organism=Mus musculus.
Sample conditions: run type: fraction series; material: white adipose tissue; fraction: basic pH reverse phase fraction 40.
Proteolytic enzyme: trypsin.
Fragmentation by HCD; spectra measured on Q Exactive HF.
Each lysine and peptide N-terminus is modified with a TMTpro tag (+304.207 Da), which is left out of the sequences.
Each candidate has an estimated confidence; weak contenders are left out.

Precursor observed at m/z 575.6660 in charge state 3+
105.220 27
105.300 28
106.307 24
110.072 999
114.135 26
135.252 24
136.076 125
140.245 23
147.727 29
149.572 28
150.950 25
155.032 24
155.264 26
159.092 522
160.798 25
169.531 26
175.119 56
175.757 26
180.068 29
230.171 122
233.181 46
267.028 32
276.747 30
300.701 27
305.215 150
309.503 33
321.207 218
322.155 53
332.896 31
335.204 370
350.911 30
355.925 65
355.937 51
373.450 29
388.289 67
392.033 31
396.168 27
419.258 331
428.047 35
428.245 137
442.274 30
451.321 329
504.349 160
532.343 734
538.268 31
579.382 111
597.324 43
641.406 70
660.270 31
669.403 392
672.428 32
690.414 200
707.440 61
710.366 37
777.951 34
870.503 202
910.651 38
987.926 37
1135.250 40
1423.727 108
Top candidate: NLHWYQQK, probability 0.99
Modified residues: only the fixed ones
Theoretical neutral mass: 1723.9655 Da
Precursor mass error: +6.2 ppm
Matched intensity: 73%
Bond coverage: 7 of 7
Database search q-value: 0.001
Neutral mass: 1723.976 Da
Peak identities: 110.072 Imm-H | 136.076 Imm-Y | 159.092 Imm-W | 305.215 intact tag | 335.204 b3 2+ | 419.258 b1 | 428.245 b4 2+ | 451.321 y1 | 504.349 a2 | 532.343 b2 | 579.382 y2 | 597.324 y6 2+ | 641.406 a3 | 669.403 b3 | 690.414 y3-NH3 | 707.440 y3 | 870.503 y4